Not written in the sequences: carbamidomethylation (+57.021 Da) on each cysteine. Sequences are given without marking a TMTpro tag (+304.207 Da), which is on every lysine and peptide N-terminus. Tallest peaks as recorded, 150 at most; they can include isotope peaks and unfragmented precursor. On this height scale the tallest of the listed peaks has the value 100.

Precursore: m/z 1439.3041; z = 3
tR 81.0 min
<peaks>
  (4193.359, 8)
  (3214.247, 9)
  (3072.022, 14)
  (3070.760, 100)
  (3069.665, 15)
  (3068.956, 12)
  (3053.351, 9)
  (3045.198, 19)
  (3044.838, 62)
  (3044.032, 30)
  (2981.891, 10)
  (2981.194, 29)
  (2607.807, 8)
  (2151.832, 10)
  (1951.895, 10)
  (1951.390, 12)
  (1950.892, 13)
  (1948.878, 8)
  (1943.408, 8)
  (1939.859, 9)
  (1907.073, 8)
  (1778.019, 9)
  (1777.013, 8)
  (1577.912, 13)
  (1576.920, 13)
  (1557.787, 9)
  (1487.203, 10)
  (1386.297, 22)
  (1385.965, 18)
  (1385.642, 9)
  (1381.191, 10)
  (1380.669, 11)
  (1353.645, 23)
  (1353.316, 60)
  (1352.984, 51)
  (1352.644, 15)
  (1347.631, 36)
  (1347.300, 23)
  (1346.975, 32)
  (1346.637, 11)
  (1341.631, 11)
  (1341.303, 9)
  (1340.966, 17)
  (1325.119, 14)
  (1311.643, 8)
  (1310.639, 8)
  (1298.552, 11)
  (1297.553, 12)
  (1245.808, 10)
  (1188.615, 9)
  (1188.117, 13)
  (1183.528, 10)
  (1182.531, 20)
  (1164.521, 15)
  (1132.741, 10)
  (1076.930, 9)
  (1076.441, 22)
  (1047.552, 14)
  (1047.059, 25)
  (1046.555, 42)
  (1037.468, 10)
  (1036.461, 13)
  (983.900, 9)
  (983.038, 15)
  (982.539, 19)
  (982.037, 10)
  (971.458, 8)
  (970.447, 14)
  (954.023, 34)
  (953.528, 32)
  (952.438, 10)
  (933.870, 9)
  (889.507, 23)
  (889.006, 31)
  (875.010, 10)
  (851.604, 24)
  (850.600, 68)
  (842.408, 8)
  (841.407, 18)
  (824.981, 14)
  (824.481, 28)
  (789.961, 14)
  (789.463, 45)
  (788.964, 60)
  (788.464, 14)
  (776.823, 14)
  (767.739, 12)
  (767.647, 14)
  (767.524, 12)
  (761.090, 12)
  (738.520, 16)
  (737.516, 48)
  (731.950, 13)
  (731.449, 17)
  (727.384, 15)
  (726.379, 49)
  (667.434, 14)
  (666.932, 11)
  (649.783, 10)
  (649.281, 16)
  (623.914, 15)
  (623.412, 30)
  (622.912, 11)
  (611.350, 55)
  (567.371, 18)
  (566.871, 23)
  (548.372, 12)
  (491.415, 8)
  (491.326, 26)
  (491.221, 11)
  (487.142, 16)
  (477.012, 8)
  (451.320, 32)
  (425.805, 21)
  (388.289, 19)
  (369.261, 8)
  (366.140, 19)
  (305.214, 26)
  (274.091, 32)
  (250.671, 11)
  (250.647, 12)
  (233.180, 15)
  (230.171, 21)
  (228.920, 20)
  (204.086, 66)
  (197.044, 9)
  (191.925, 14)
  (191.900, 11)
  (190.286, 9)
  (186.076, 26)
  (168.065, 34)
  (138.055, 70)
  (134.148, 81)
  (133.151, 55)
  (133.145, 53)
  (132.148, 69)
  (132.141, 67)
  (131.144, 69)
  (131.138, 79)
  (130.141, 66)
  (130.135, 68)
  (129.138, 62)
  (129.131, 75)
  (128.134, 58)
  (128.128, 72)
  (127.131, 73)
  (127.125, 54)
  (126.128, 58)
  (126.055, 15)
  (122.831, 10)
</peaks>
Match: KLPANISEDAEEGEVS(ph)DEDS(ph)ADEM(ox)EDDCK
Certainty: high, 90%
Mass error: +11.3 ppm | Backbone bonds with an ion: 17 of 28 | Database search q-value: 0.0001 | Protein: 1-phosphatidylinositol 4,5-bisphosphate phosphodiesterase eta-2 (Plch2, A2AP18) | Position in protein: 546-574 | Taxon: Mus musculus | Precursor neutral mass: 4314.890 Da | Order not fixed by the main ion series: P3-N5, V15-M24
Annotation: 126.128 -> reporter ion, 127.125 -> reporter ion, 127.131 -> reporter ion, 128.128 -> reporter ion, 128.134 -> reporter ion, 129.131 -> reporter ion, 129.138 -> reporter ion, 130.135 -> reporter ion, 130.141 -> reporter ion, 131.138 -> reporter ion, 131.144 -> reporter ion, 132.141 -> reporter ion, 132.148 -> reporter ion, 133.145 -> reporter ion, 133.151 -> reporter ion, 134.148 -> reporter ion, 305.214 -> tag ion, 369.261 -> b1++, 425.805 -> b2++, 451.320 -> y1, 566.871 -> b5++, 567.371 -> b5++ 13C, 611.350 -> y2, 623.412 -> b6++, 623.914 -> b6++ 13C, 666.932 -> b7++, 667.434 -> b7++ 13C, 726.379 -> y3, 727.384 -> y3 13C, 731.449 -> b8++, 731.950 -> b8++ 13C, 737.516 -> b1, 738.520 -> b1 13C, 788.964 -> b9++, 789.463 -> b9++ 13C, 789.961 -> b9++ 13C2, 824.481 -> b10++, 824.981 -> b10++ 13C, 841.407 -> y4, 842.408 -> y4 13C, 850.600 -> b2, 851.604 -> b2 13C, 889.006 -> b11++, 889.507 -> b11++ 13C, 952.438 -> y5-H2O, 953.528 -> b12++, 954.023 -> b12++ 13C, 970.447 -> y5, 971.458 -> y5 13C, 982.037 -> b13++, 982.539 -> b13++ 13C, 983.038 -> b13++ 13C2, 1046.555 -> b14++, 1047.059 -> b14++ 13C, 1132.741 -> b5, 1182.531 -> y7-CH4SO, 1183.528 -> y7-CH4SO 13C, 1188.117 -> b17-H3PO4++, 1188.615 -> b17-H3PO4++ 13C, 1245.808 -> b6, 1297.553 -> y8-CH4SO, 1298.552 -> y8-CH4SO 13C, 1576.920 -> b9, 1577.912 -> b9 13C, 1777.013 -> b11, 1778.019 -> b11 13C

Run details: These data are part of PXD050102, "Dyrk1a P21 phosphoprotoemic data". The sample analysed here came from Mus musculus. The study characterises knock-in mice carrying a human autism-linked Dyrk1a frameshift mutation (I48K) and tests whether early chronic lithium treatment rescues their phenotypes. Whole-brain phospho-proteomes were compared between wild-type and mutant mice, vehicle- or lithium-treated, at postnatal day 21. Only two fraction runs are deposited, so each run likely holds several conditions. Conditions of this sample: material: whole brain; time: postnatal day 21; extract: phosphopeptide immunoaffinity enrichment. Digestion: trypsin. Instrument: Orbitrap Fusion; fragmentation: HCD.